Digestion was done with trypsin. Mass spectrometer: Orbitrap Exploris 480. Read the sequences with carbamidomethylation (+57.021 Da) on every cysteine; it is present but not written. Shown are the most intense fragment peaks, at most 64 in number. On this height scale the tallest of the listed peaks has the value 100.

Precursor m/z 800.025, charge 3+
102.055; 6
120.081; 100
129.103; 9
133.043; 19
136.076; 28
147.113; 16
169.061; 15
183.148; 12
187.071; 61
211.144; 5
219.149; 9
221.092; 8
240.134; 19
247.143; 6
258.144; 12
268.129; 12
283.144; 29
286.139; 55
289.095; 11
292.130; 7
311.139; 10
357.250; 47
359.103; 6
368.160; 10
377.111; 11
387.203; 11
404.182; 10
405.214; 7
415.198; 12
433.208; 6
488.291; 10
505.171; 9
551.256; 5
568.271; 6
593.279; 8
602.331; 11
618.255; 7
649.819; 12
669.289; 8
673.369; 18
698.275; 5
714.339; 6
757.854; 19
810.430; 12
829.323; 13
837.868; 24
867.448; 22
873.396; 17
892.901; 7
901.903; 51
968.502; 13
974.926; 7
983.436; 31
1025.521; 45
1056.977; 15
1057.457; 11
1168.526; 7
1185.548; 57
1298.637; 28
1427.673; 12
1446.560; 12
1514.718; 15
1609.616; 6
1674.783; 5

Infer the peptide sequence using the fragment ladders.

The precursor sits at m/z 800.025 with charge 3+, so the neutral mass is 2397.053 Da.

y ladder, starting at 19.018 for water plus a proton, read from the C-terminus:
y1 147.113: +128.095 = K
y3 357.250: +210.137 = a gap that may be L/I + P (this step gives no order)
y4 488.291: +131.041 = M
y5 602.331: +114.040 = N
y6 673.369: +71.038 = A
y7 810.430: +137.061 = H
y8 867.448: +57.018 = G
y9 968.502: +101.054 = T
y10 1025.521: +57.019 = G
y11 1185.548: +160.027 = C(+57.02)
y12 1298.637: +113.089 = L/I
y13 1427.673: +129.036 = E
y14 1514.718: +87.045 = S
From: last y ion; to: whole peptide (MH+); difference: 883.34 = a gap that this step does not resolve

Reading the b ions from the N-terminus, with a proton (1.007) as the start:
b 187.071: +186.064 = a gap that may be W, or A + D, or E + G (this step gives no order)
b 286.139: +99.068 = V
b 433.208: +147.069 = F

Between the cleavages of b 433.208 and y 1514.718, by the precursor mass: 451.14 = a gap that this step does not resolve

So far the sequence reads [gap 186.064]VF[gap 451.14]SELCGTGHANM[gap 210.137]K, with masses in place of the unread parts. L is written for L/I.

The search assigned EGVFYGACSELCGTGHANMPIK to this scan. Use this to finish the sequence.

186.064 Da is EG, whose residues add up to 186.064.
451.14 Da is YGAC[+57.0215], whose residues add up to 451.153.
210.137 Da is PI, whose residues add up to 210.137.
Whole peptide: calculated 2397.055 Da, measured 2397.053.

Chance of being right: 0.99
Peaks accounted for:
- y1, 147.113
- y3, 357.250
- y4, 488.291
- y5, 602.331
- y6, 673.369
- y7, 810.430
- y8, 867.448
- y9, 968.502
- y10, 1025.521
- y11, 1185.548
- y11²⁺, 593.279
- y12, 1298.637
- y12²⁺, 649.819
- y13, 1427.673
- y13²⁺, 714.339
- y14, 1514.718
- y14²⁺, 757.854
- y15²⁺, 837.868
- y16²⁺, 873.396
- y17²⁺, 901.903
- y18²⁺, 983.436
- y19²⁺, 1056.977
- b2, 187.071
- b3, 286.139
- b4, 433.208
- y1-H2O, 129.103
- y11-NH3, 1168.526
- y17-H2O²⁺, 892.901
- y18-NH3²⁺, 974.926
- b2-H2O, 169.061
- b3-H2O, 268.129
- b4-H2O, 415.198
- a1, 102.055
- a3, 258.144
- a4, 405.214
- PI-CO internal, 183.148
- PI internal, 211.144
- VF-CO internal, 219.149
- YG internal, 221.092
- VF internal, 247.143
- FY-CO internal, 283.144
- GAC internal, 289.095
- YGA internal, 292.130
- FY internal, 311.139
- CSE-H2O internal, 359.103
- FYG internal, 368.160
- CSE internal, 377.111
- immonium F, 120.081
- immonium C(cam), 133.043
- immonium Y, 136.076